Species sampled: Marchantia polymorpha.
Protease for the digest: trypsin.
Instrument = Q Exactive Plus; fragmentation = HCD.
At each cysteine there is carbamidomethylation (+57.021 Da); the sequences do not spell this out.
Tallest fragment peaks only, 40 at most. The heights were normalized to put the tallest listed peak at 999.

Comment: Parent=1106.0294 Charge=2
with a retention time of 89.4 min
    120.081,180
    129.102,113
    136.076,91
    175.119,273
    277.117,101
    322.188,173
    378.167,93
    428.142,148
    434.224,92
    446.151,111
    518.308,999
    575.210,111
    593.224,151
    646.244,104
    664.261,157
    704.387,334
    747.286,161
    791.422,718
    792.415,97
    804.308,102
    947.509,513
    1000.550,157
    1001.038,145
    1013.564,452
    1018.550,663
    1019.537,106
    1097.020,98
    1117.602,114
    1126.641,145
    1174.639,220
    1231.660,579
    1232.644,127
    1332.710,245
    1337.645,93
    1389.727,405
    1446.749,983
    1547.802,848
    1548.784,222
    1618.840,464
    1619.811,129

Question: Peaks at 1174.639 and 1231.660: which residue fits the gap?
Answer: The spacing comes out at 57.021. That corresponds to glycine (G), residue mass 57.021.

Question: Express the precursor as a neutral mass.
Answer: Subtract 1.00728 from the m/z and multiply the result by 2: 2210.044 Da.

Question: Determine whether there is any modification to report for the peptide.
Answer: Nope.

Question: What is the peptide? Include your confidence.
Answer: GSADDFATGGTGGVAGVSWPVFR
Confidence: secure, 99%

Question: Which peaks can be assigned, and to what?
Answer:
- 120.081: immonium F
- 175.119: y(1)
- 322.188: y(2)
- 428.142: b(5)-18
- 446.151: b(5)
- 518.308: y(4)
- 575.210: b(6)-18
- 593.224: b(6)
- 646.244: b(7)-18
- 664.261: b(7)
- 704.387: y(5)
- 791.422: y(6)
- 804.308: b(9)-18
- 947.509: y(8)
- 1000.550: y(9)-18
- 1018.550: y(9)
- 1097.020: prec-18^2
- 1174.639: y(11)
- 1231.660: y(12)
- 1332.710: y(13)
- 1389.727: y(14)
- 1446.749: y(15)
- 1547.802: y(16)
- 1618.840: y(17)

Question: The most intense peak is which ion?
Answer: At m/z 518.308 the ion is y(4), which denotes the last 4 residues (PVFR), charge 1+.

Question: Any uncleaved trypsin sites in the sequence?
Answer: Missed cleavages: none.

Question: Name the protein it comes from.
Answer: Eukaryotic translation initiation factor 3 subunit B (AXG93_2646s1190, A0A176W7B0), residues 313 to 335.

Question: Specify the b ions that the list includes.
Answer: b5, b6 and b7.